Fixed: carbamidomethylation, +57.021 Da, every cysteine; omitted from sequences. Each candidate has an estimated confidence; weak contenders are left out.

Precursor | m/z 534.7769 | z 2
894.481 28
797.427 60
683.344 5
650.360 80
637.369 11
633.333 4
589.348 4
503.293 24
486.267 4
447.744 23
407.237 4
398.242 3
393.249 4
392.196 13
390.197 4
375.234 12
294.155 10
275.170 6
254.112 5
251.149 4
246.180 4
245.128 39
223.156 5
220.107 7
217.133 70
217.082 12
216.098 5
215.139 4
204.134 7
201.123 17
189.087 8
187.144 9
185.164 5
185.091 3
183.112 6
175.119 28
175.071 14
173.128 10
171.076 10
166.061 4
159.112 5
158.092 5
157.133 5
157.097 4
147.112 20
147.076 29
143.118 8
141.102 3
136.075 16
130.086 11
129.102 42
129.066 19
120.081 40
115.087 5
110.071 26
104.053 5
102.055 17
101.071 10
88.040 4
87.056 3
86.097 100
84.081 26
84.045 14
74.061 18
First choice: SSPFFQSIR - 0.99
Modifications: none
Calculated mass: 1067.5400 Da
Error: -0.7 ppm
Matched intensity: 64%
Cleavages seen: 6 of 8
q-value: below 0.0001
Protein match: Plastid lipid-associated protein/fibrillin conserved domain-containing protein (PTTT1_LOCUS4788, A0A8J9RZ18)
Protein's organism: Phaeodactylum tricornutum
Precursor neutral mass: 1067.539 Da
Residues whose order the peaks leave open: S7-I8
What each peak is: imm. Q-NH3 84.05, imm. L/I 86.10, imm. Q 101.07, imm. F 120.08, a2 147.08, internal SP-CO 157.10, y1-NH3 158.09, internal SI-CO 173.13, b2 175.07, y1 175.12, internal SI-H2O 183.11, internal SP 185.09, internal SI 201.12, internal QS 216.10, internal PF-CO 217.13, internal PF 245.13, b3-H2O 254.11, y3 375.23, internal PFF 392.20, y7++ 447.74, y4-NH3 486.27, y4 503.29, y5-NH3 633.33, y5 650.36, y6 797.43, y7 894.48

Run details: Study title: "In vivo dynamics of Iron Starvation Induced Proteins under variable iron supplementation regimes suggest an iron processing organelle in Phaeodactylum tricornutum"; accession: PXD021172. Sample organism: Phaeodactylum tricornutum. Recorded for this sample: material: cells. Cleaved with trypsin. The peptides were measured on Q Exactive Plus.